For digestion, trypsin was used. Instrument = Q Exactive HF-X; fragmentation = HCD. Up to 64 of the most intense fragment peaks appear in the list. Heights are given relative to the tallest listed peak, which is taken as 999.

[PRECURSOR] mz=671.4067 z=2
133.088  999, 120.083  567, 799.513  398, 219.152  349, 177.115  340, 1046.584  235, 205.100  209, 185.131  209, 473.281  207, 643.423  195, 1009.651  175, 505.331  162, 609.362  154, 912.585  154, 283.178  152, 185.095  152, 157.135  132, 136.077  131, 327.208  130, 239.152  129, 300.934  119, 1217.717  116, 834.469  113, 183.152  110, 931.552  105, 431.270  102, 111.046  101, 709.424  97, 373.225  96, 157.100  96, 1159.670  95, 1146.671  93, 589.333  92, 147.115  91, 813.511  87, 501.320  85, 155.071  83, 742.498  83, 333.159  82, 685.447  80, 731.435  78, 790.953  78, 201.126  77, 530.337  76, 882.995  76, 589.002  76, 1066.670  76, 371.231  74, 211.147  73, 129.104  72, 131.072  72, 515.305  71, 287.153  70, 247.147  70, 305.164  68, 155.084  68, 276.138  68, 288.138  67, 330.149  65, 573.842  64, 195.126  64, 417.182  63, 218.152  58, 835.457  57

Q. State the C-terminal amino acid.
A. K, lysine.

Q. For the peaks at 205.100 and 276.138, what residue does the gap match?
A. The match is alanine (A): gap 71.038, residue mass 71.037.

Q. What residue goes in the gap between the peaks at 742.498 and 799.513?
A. It works out to 57.015, which fits glycine (G) (residue mass 57.021).

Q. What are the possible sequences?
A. FGAGPIGVLVAAAAK
Estimated confidence: high

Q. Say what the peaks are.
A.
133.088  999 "?", 120.083  567 "imm. F", 799.513  398 "y9", 219.152  349 "?", 177.115  340 "?", 1046.584  235 "?", 205.100  209 "b2", 185.131  209 "?", 473.281  207 "?", 643.423  195 "y7", 1009.651  175 "y11", 505.331  162 "y11^2", 609.362  154 "?", 912.585  154 "?", 283.178  152 "?", 185.095  152 "?", 157.135  132 "?", 136.077  131 "?", 327.208  130 "?", 239.152  129 "?", 300.934  119 "?", 1217.717  116 "?", 834.469  113 "?", 183.152  110 "?", 931.552  105 "?", 431.270  102 "y5", 111.046  101 "?", 709.424  97 "?", 373.225  96 "?", 157.100  96 "?", 1159.670  95 "?", 1146.671  93 "?", 589.333  92 "?", 147.115  91 "y1", 813.511  87 "?", 501.320  85 "?", 155.071  83 "?", 742.498  83 "y8", 333.159  82 "b4", 685.447  80 "?", 731.435  78 "?", 790.953  78 "?", 201.126  77 "y2-NH3", 530.337  76 "y6", 882.995  76 "?", 589.002  76 "?", 1066.670  76 "y12", 371.231  74 "?", 211.147  73 "?", 129.104  72 "y1-H2O", 131.072  72 "?", 515.305  71 "?", 287.153  70 "?", 247.147  70 "?", 305.164  68 "a4", 155.084  68 "?", 276.138  68 "b3", 288.138  67 "?", 330.149  65 "?", 573.842  64 "?", 195.126  64 "?", 417.182  63 "?", 218.152  58 "y2", 835.457  57 "?"

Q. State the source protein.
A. 2,3-butanediol dehydrogenase (KII88_05910, A0AB35G017, Leuconostoc gelidum), residues 174 to 188 (shared; other genes: 1).

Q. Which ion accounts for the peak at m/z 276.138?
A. The m/z 276.138 peak is b3, meaning the first 3 residues (FGA), charge 1+.

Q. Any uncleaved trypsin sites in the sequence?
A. No, none.

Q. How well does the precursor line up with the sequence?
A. That is an error of +12.8 ppm, since the calculated m/z is 671.3981.